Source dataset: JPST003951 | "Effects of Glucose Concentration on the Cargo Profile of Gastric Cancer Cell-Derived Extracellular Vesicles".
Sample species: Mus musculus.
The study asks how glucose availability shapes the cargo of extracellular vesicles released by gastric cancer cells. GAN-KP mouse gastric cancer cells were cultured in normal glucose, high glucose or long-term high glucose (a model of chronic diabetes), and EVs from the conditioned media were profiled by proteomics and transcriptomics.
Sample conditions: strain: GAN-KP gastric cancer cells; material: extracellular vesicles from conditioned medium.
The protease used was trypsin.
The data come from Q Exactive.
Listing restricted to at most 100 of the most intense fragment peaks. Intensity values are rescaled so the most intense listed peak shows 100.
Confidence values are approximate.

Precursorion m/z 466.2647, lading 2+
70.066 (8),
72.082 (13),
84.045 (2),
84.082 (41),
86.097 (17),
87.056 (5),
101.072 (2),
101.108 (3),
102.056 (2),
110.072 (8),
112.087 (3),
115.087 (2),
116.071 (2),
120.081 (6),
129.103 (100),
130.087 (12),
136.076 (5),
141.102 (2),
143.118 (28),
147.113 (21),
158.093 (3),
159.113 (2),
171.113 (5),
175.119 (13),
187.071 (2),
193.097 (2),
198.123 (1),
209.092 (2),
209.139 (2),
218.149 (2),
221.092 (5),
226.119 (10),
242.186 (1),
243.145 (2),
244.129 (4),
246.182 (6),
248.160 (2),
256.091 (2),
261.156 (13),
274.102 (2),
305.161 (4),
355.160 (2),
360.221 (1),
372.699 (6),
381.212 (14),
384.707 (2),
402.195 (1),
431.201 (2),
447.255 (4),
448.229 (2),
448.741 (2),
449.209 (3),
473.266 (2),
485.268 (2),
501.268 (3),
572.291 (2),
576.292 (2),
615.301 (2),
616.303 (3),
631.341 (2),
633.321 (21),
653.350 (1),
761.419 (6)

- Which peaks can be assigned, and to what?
  72.082  V immonium
84.045  E-18 immonium
84.082  K-17 immonium
86.097  L/I immonium
87.056  N immonium
101.108  K immonium
102.056  E immonium
129.103  y1-18
130.087  y1-17
143.118  a2
147.113  y1
171.113  b2
243.145  y2-18
244.129  y2-17
256.091  GES-18 internal
261.156  y2
274.102  GES internal
360.221  y3
372.699  y7-17^2
381.212  y7^2
402.195  KGES internal
447.255  y4
485.268  b5
576.292  y5
615.301  y6-18
616.303  y6-17
633.321  y6
761.419  y7

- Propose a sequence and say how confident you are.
  GLKGESVNK
Certainty: almost certain

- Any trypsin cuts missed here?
  Yes, 1: after K3.

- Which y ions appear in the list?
  y1, y2, y3, y4, y5, y6 and y7.